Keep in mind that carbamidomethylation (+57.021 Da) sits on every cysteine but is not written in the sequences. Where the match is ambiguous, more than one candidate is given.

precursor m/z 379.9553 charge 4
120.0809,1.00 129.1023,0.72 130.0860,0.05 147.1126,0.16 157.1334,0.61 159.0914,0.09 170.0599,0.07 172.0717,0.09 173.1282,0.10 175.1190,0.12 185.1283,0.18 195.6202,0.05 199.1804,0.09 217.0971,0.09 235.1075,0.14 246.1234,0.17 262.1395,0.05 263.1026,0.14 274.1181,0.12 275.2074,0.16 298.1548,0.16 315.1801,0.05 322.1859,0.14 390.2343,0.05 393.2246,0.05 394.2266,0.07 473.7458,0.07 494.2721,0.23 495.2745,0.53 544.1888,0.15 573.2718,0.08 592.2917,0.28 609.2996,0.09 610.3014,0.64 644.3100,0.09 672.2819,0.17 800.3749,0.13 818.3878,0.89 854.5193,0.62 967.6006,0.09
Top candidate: ALLSWKPESDDKK
Match probability: 0.99
Modified residues: none | Mass error: -0.8 ppm | Explained intensity: 50% | Backbone bonds with an ion: 8 of 12 | Protein match: Glycosyl hydrolase-like 10 domain-containing protein (Fjoh_4809, A5FAG6) | Protein positions: 420-432 | Taxon: Flavobacterium johnsoniae | Neutral mass: 1515.792 Da | Order not fixed by the main ion series: A1-L2, S4-W5, P7-E8, S9-D10
Fragment ions: 129.10 (y1-H2O); 130.09 (y1-NH3); 147.11 (y1); 157.13 (a2); 159.09 (immonium W); 185.13 (b2); 195.62 (y3++); 275.21 (y2); 390.23 (y3); 473.75 (y8++); 544.19 (internal PESDD); 592.29 (y5); 610.30 (y10++); 672.28 (internal PESDDK); 800.37 (y7-H2O); 818.39 (y7)

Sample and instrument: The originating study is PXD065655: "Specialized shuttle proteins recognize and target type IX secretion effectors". The material is from Flavobacterium johnsoniae. Experimental condition: strain: CJ1827 (streptomycin-resistant derivative of ATCC 17061); material: cell lysate; medium: Casitone Yeast Extract (CYE); extract: anti-GFP co-immunoprecipitation after DSSO cross-linking. enzyme=trypsin. Instrument | Q Exactive Plus. Peaks come from MaxQuant's processed lists, in which most multiply charged fragments are given as 1+.